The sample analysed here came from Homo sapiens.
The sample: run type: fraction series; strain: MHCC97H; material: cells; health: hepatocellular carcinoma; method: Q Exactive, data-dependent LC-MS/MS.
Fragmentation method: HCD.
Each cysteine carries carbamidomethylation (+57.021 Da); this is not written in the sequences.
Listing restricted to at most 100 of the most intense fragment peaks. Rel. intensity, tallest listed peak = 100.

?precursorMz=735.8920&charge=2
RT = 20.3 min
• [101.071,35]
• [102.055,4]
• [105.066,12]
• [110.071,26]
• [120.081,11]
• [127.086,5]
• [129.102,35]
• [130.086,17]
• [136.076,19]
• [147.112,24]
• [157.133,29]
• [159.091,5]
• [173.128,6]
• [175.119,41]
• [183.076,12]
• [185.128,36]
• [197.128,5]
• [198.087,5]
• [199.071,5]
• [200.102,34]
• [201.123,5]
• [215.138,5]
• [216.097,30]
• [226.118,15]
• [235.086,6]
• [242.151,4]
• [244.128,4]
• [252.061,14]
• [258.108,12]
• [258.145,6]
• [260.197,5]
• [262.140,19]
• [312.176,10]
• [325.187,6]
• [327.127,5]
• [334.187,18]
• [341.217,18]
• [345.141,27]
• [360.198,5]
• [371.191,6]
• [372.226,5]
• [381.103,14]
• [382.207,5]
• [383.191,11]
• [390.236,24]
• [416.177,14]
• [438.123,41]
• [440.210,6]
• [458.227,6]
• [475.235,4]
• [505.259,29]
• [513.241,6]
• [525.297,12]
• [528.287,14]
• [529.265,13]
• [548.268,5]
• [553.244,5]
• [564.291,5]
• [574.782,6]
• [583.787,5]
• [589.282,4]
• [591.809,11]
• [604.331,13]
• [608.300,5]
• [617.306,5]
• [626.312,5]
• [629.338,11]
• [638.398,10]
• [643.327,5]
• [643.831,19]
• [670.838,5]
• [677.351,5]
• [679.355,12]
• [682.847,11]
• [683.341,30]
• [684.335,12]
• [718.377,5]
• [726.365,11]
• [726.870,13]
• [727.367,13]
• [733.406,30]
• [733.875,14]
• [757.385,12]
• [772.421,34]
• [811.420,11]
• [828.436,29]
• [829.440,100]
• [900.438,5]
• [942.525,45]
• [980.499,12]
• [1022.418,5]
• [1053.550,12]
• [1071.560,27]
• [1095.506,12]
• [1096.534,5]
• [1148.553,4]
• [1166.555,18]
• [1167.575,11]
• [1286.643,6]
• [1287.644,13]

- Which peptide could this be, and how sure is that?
  IASQELGPAVDKDK (0.99)

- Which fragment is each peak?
  Imm-Q (101.071), Imm-E (102.055), y(1)-H2O (129.102), y(1)-NH3 (130.086), y(1) (147.112), a(2) (157.133), b(2) (185.128), int. GPA (226.118), y(2)-H2O (244.128), y(2) (262.140), int. GPAV (325.187), int. SQE-H2O (327.127), int. SQE (345.141), int. QEL (371.191), y(3)-H2O (372.226), b(4)-H2O (382.207), b(4)-NH3 (383.191), y(3) (390.236), int. ASQE (416.177), int. SQEL (458.227), y(4) (505.259), b(5) (529.265), y(11)-NH3++ (591.809), y(5) (604.331), int. PAVDKD (626.312), y(12)++ (643.831), y(13)-NH3++ (670.838), y(13)++ (679.355), p-NH3++ (727.367), y(7) (772.421), y(8)-H2O (811.420), y(8) (829.440), y(9) (942.525), y(10)-H2O (1053.550), y(10) (1071.560), y(12) (1286.643)

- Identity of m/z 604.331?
  Peak m/z 604.331 -> y(5): the last 5 residues (VDKDK), charge 1+.

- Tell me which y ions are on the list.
  y1, y2, y3, y4, y5, y7, y8, y9, y10, y12 and y13.

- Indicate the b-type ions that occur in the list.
  b2 and b5.